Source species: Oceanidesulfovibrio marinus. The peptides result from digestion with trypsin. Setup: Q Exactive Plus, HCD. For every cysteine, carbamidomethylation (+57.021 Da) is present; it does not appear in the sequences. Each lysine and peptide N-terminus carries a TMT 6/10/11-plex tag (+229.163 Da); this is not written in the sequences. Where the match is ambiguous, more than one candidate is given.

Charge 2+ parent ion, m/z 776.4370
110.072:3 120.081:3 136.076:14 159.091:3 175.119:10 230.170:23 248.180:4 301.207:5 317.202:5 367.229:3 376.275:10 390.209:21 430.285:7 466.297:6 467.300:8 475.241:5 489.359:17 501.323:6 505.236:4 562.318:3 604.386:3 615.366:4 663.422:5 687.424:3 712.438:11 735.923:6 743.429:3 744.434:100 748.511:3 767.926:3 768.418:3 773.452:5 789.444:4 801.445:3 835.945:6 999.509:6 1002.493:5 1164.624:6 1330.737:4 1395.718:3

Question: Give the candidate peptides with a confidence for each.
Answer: SLANWM(ox)DLK
ID confidence: 0.99
Alternatives: none in contention

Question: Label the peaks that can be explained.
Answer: 376.28 y1; 489.36 y2; 604.39 y3; 317.20 b1; 430.29 b2; 501.32 b3; 615.37 b4; 801.45 b5; 687.42 y4-CH4SO; 999.51 b7-CH4SO; 773.45 a5; 744.43 parent-CH4SO 2+; 767.93 parent-NH3 2+; 159.09 imm W; 230.17 intact tag
Probable second peptide in the scan: AFNVQFLDSQR, 2+, precursor 777.42. Ions: 175.12 y1; 390.21 y3; 505.24 y4; 562.32 b3; 789.44 b5; 1164.62 b8